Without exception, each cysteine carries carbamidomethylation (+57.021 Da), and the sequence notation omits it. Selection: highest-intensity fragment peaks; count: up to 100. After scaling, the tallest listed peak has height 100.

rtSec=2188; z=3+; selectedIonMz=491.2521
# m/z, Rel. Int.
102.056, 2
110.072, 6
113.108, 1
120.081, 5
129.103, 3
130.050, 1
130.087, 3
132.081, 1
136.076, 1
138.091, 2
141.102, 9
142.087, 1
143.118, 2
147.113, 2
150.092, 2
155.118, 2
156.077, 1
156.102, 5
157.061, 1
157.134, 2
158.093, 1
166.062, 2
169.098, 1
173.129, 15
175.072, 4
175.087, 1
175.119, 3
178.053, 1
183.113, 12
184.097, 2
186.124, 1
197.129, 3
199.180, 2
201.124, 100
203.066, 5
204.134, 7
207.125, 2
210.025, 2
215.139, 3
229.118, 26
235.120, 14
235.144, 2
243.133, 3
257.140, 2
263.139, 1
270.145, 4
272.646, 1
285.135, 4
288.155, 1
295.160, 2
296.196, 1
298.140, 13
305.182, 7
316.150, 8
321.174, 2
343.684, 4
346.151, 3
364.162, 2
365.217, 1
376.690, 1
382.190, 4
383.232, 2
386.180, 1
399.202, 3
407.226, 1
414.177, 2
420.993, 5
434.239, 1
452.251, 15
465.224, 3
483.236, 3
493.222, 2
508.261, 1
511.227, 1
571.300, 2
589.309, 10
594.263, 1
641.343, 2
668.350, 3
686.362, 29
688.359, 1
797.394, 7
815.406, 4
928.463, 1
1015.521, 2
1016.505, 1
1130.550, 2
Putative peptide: unassigned

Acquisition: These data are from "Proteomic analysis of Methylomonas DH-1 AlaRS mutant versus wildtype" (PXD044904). The sample comes from Methylomonas sp. Sample details: strain: DH-1; material: cells; medium: nitrate mineral salts medium with 20% methane. Proteins were digested with trypsin. Recorded with HCD fragmentation (instrument: Q Exactive Plus).